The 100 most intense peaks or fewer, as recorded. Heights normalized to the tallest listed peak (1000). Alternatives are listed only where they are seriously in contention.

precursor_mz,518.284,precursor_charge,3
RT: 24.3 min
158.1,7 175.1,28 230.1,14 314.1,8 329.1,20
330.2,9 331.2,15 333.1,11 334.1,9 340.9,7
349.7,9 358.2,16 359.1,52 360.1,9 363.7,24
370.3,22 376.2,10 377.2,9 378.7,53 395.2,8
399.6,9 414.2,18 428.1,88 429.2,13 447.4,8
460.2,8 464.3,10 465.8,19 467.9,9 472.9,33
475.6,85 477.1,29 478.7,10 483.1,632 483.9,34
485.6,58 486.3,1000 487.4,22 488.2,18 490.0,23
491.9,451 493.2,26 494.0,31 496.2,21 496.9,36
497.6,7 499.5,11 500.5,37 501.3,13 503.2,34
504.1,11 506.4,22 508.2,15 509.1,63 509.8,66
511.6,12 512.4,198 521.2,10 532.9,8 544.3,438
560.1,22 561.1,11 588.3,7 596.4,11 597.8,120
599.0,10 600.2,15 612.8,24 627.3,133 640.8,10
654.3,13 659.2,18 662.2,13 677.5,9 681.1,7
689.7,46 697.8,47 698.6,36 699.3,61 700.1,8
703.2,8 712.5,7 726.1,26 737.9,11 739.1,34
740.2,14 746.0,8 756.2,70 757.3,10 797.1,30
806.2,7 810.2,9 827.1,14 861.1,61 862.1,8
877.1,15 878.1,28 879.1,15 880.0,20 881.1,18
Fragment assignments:
627.3  b4
597.8  y12++
428.1  a2
378.7  y7++
359.1  b1
175.1  y1
612.8  b10++
360.1  b1 M+1
Possible identities: {"(tmt)-EPGNVAPSSRPGR": "confident, 99%"}
PTMs: a TMT 6/10/11-plex tag on the N-terminus | Calculated monoisotopic mass: 1551.8320 Da | Share of listed intensity explained: 10% | From protein: MKIAA0218 protein (Tatdn2, Q571H2) | Position in protein: 41-53 | Organism: Mus musculus | Order not shown by the fragments: P2-N4, V5-A6, P7-R10, P11-G12

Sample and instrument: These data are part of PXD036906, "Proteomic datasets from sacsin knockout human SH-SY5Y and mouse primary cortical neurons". Material from Mus musculus was analysed. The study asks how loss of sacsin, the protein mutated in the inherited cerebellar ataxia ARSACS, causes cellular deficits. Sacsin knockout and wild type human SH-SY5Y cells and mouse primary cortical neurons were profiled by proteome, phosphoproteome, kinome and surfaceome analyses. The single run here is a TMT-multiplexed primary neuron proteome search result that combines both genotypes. The proteins underwent trypsin digestion. MS2 fragmentation method: CID. Fragment masses are of low resolution, good to about 0.5 m/z.